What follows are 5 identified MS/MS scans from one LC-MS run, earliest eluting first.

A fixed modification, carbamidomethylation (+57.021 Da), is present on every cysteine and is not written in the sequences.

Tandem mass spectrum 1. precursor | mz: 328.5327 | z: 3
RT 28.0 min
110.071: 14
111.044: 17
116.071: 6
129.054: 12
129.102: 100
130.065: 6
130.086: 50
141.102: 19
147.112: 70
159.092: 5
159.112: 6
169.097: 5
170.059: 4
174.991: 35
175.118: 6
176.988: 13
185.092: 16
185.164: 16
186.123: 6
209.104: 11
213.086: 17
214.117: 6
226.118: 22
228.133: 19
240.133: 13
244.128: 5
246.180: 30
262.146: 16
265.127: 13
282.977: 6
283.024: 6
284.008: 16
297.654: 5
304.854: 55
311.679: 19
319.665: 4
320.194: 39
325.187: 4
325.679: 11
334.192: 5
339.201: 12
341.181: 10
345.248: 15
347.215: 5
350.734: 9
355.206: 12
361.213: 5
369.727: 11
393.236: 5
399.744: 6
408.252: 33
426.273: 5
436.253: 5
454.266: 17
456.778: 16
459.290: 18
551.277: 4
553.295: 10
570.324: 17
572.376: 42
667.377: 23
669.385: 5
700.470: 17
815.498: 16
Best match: APDKLNVVK
Chance of being right: 0.99
Alternative assignments: none in contention
Elemental formula: C44H78N12O13; From protein: Alpha-parvin (PARVA, Q9NVD7); Observed mass: 982.576 Da
Ions assigned: [(129.102, "y1-H2O"), (130.086, "y1-NH3"), (141.102, "a2"), (147.112, "y1"), (169.097, "b2"), (246.180, "y2"), (304.854, "y8(3+)"), (341.181, "PDK internal"), (345.248, "y3"), (408.252, "y7(2+)"), (426.273, "LNVV internal"), (454.266, "PDKL internal"), (456.778, "y8(2+)"), (459.290, "y4"), (572.376, "y5"), (667.377, "PDKLNV internal"), (700.470, "y6"), (815.498, "y7")]

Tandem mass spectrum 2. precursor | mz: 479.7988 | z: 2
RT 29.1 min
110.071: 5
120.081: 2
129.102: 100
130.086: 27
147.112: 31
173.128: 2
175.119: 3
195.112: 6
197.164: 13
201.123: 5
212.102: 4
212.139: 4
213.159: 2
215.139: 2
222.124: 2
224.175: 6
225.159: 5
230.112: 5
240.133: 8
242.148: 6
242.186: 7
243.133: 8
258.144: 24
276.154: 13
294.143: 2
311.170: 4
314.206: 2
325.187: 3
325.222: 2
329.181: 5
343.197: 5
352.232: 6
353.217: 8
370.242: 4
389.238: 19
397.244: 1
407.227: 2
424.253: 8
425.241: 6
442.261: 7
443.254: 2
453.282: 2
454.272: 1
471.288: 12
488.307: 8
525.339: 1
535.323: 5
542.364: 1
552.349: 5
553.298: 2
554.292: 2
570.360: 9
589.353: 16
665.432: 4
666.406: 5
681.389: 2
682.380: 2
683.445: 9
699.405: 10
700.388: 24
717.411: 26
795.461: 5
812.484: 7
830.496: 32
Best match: KLQTVLEK
Chance of being right: 0.99
Alternative assignments: none in contention
Elemental formula: C43H79N11O13; From protein: Alpha-parvin (PARVA, Q9NVD7); Observed mass: 957.583 Da
Ions assigned: [(129.102, "y1-H2O"), (130.086, "y1-NH3"), (147.112, "y1"), (173.128, "TV-CO internal"), (201.123, "TV internal"), (212.102, "QT-H2O internal"), (213.159, "VL internal"), (215.139, "LE-CO internal"), (224.175, "b2-H2O"), (225.159, "b2-NH3"), (230.112, "QT internal"), (242.148, "LQ internal"), (242.186, "b2"), (243.133, "LE internal"), (258.144, "y2-H2O"), (276.154, "y2"), (311.170, "QTV-H2O internal"), (314.206, "TVL internal"), (325.187, "LQT-H2O internal"), (329.181, "QTV internal"), (343.197, "LQT internal"), (352.232, "b3-H2O"), (353.217, "b3-NH3"), (370.242, "b3"), (389.238, "y3"), (453.282, "b4-H2O"), (471.288, "b4"), (488.307, "y4"), (542.364, "a5"), (552.349, "b5-H2O"), (570.360, "b5"), (589.353, "y5"), (665.432, "b6-H2O"), (683.445, "b6"), (699.405, "y6-H2O"), (700.388, "y6-NH3"), (717.411, "y6"), (795.461, "b7-NH3"), (812.484, "b7"), (830.496, "y7")]

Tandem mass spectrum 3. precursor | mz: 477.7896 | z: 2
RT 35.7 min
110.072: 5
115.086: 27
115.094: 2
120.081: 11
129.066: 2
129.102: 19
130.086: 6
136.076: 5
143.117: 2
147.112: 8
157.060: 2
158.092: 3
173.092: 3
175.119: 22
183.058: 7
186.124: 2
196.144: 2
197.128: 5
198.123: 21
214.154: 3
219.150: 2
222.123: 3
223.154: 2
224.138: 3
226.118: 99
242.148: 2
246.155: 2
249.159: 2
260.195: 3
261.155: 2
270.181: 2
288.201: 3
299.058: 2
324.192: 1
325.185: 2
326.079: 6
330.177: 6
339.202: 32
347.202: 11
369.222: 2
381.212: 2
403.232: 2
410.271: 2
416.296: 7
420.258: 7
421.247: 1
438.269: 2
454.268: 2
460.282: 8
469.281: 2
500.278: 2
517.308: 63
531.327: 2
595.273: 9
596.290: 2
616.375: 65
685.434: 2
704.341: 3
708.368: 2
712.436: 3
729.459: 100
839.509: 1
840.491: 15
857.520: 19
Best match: PQLVGITAR
Chance of being right: 0.99
Alternative assignments: none in contention
Elemental formula: C42H75N13O12; From protein: Porphobilinogen deaminase (HMBS, P08397); Observed mass: 953.565 Da
Ions assigned: [(158.092, "y1-NH3"), (173.092, "TA internal"), (175.119, "y1"), (198.123, "a2"), (214.154, "QL-CO internal"), (226.118, "b2"), (242.148, "QL internal"), (246.155, "y2"), (270.181, "LVG internal"), (330.177, "y3-NH3"), (339.202, "b3"), (347.202, "y3"), (410.271, "a4"), (420.258, "b4-H2O"), (421.247, "b4-NH3"), (438.269, "b4"), (460.282, "y4"), (500.278, "y5-NH3"), (517.308, "y5"), (616.375, "y6"), (712.436, "y7-NH3"), (729.459, "y7"), (839.509, "y8-H2O"), (840.491, "y8-NH3"), (857.520, "y8")]

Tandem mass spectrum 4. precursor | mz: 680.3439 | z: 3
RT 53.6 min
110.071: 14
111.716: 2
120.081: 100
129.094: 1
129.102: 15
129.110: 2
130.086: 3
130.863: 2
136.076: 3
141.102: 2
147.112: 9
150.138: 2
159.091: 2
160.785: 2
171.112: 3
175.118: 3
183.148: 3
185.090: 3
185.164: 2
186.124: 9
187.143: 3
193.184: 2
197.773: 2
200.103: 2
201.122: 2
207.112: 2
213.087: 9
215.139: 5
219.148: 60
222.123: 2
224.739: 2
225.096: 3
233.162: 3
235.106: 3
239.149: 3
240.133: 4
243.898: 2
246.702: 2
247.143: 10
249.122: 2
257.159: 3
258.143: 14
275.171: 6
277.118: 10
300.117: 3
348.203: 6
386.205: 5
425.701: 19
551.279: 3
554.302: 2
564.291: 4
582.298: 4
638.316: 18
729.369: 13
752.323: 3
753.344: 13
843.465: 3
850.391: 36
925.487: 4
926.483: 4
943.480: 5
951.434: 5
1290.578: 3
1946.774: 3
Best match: FVPLHSFFLTPDSFEQK
Chance of being right: 0.99
Alternative assignments: none in contention
Elemental formula: C99H139N21O26; From protein: Alpha-parvin (PARVA, Q9NVD7); Observed mass: 2038.010 Da
Ions assigned: [(110.071, "imm H"), (120.081, "imm F"), (129.102, "y1-H2O"), (130.086, "y1-NH3"), (147.112, "y1"), (185.090, "PD-CO internal"), (187.143, "LT-CO internal"), (207.112, "SF-CO internal"), (213.087, "PD internal"), (215.139, "LT internal"), (219.148, "a2"), (225.096, "HS internal"), (235.106, "SF internal"), (247.143, "b2"), (249.122, "FE-CO internal"), (257.159, "y2-H2O"), (258.143, "y2-NH3"), (275.171, "y2"), (277.118, "FE internal"), (300.117, "PDS internal"), (348.203, "PLH internal"), (386.205, "y3-H2O"), (425.701, "y7(2+)"), (551.279, "y4"), (582.298, "PLHSF internal"), (638.316, "y5"), (729.369, "PLHSFF internal"), (753.344, "y6"), (850.391, "y7"), (951.434, "y8")]

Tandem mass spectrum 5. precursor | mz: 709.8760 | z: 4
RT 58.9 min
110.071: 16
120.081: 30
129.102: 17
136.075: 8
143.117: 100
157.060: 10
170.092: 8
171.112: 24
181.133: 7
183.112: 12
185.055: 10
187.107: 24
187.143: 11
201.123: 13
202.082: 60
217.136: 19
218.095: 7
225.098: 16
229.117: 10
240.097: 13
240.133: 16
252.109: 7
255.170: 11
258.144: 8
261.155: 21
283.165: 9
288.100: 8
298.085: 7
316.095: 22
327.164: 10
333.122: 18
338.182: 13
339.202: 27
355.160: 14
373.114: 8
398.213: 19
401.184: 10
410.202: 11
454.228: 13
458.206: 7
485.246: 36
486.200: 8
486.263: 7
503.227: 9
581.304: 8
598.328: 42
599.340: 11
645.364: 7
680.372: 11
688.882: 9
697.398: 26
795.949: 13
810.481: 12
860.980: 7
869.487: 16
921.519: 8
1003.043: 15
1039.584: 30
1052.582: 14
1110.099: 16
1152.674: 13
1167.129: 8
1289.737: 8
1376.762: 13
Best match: [Acetyl]-ISNMLDVNGLFTLSHITQLVLSHNK
Chance of being right: 0.99
Alternative assignments: none in contention
Elemental formula: C126H206N34O38S; From protein: Ras suppressor protein 1 (RSU1, Q15404); Observed mass: 2835.475 Da
Ions assigned: [(110.071, "imm H"), (120.081, "imm F"), (129.102, "y1-H2O"), (261.155, "y2"), (333.122, "SNM internal"), (338.182, "LSH internal"), (398.213, "y3"), (485.246, "y4"), (581.304, "y5-NH3"), (598.328, "y5"), (645.364, "y11(2+)"), (680.372, "y6-NH3"), (688.882, "y12(2+)"), (697.398, "y6"), (795.949, "y14(2+)"), (810.481, "y7"), (869.487, "y15(2+)"), (921.519, "y8-NH3"), (1003.043, "y18-NH3(2+)"), (1039.584, "y9"), (1052.582, "y19-NH3(2+)"), (1110.099, "y20-NH3(2+)"), (1152.674, "y10"), (1289.737, "y11"), (1376.762, "y12")]

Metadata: Sample source (organism): Homo sapiens. Spectra were acquired by HCD fragmentation.